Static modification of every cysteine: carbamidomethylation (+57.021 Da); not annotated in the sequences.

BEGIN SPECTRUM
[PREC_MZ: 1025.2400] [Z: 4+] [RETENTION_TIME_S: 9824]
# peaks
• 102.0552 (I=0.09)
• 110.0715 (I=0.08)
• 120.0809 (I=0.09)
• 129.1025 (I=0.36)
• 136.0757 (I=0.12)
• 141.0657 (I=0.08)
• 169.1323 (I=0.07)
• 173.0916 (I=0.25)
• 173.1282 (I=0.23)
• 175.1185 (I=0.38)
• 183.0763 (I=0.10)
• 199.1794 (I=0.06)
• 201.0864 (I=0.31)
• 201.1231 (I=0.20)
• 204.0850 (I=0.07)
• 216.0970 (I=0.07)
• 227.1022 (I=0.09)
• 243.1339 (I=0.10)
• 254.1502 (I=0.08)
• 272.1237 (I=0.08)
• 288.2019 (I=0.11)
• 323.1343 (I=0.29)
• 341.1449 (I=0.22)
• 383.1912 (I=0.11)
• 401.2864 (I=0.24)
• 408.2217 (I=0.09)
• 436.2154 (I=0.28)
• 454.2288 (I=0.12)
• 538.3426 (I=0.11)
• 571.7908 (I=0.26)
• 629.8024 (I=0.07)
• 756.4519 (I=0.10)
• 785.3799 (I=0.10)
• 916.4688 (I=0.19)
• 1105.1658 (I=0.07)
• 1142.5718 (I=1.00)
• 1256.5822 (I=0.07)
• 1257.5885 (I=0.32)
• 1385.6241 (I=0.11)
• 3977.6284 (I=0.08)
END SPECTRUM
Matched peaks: [(175.1185, "y1+"), (288.2019, "y2+"), (401.2864, "y3+"), (538.3426, "y4+"), (756.4519, "y6+"), (1142.5718, "y9+"), (571.7908, "y9++"), (1257.5885, "y10+"), (201.0864, "b2+"), (272.1237, "b3+"), (183.0763, "b2-H2O+"), (341.1449, "b4-H2O+"), (454.2288, "b5-H2O+"), (102.0552, "a1+"), (173.0916, "a2+"), (173.1282, "int. SL-CO"), (201.1231, "int. SL"), (216.0970, "int. QS"), (227.1022, "int. PE"), (243.1339, "int. LE"), (110.0715, "Imm-H"), (120.0809, "Imm-F")]
Assignment: EAASLLEAGEERPGEQSQGTQSQGSALQDPECFAHLLR selected as M+1
Assignment confidence: 0.90
Monoisotopic mass: 4095.9192 Da | Share of listed intensity explained: 66% | Source protein: Menin (MEN1, O00255) | Species: Homo sapiens | Neutral mass: 4096.931 Da (M+1 peak) | Order not shown by the fragments: E1-A2, S4-Q28, P30-C32, F33-A34

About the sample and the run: The sample was sourced from Homo sapiens. Conditions of this sample: material: primary fibroblasts; treatment: untreated control; extract: nuclear protein fraction; method: LC-MS/MS Q Exactive, data-dependent, label-free. The enzyme used for digestion was trypsin. Fragmentation by HCD.